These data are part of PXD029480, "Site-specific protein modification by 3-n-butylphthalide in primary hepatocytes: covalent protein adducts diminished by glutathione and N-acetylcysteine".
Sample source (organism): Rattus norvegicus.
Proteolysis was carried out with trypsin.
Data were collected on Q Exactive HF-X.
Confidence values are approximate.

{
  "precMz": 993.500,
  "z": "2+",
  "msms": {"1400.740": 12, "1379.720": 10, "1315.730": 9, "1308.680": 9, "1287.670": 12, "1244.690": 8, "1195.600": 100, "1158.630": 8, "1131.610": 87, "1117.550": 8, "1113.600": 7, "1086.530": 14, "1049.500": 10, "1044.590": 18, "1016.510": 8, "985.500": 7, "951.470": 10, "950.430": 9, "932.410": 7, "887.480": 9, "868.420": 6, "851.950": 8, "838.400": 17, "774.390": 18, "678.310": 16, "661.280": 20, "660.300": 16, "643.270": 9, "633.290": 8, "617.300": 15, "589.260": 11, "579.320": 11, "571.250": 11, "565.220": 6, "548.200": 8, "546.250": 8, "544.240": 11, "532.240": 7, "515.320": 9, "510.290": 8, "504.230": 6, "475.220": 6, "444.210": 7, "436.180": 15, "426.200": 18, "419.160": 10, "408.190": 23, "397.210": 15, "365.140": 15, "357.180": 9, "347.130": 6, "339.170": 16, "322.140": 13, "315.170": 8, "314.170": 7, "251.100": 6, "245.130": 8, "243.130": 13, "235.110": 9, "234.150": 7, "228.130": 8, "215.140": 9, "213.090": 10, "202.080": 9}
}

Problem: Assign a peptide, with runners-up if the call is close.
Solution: ELNSYAIPFLGSDM(ox)SVVK
Posterior probability: 99%

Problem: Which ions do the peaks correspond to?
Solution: 579.320 [y5]; 838.400 [y8]; 951.470 [y9]; 1195.600 [y11]; 1308.680 [y12]; 1379.720 [y13]; 243.130 [b2]; 357.180 [b3]; 444.210 [b4]; 678.310 [b6]; 515.320 [y5-CH4SO]; 887.480 [y9-CH4SO]; 1131.610 [y11-CH4SO]; 1244.690 [y12-CH4SO]; 1315.730 [y13-CH4SO]; 339.170 [b3-H2O]; 426.200 [b4-H2O]; 589.260 [b5-H2O]; 660.300 [b6-H2O]; 661.280 [b6-NH3]; 215.140 [a2]; 322.140 [internal-SYA]; 436.180 [internal-NSYA]

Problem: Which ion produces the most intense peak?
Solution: Peak m/z 1195.600 -> y11: the last 11 residues (PFLGSDMSVVK), charge 1+.

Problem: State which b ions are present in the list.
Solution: b2, b3, b4 and b6.

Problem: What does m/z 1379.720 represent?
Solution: The identity of the m/z 1379.720 peak is y13: the last 13 residues (AIPFLGSDMSVVK), charge 1+.

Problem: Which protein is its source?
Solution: Saccharopine dehydrogenase-like oxidoreductase (Sccpdh, Q6AY30), residues 240 to 257.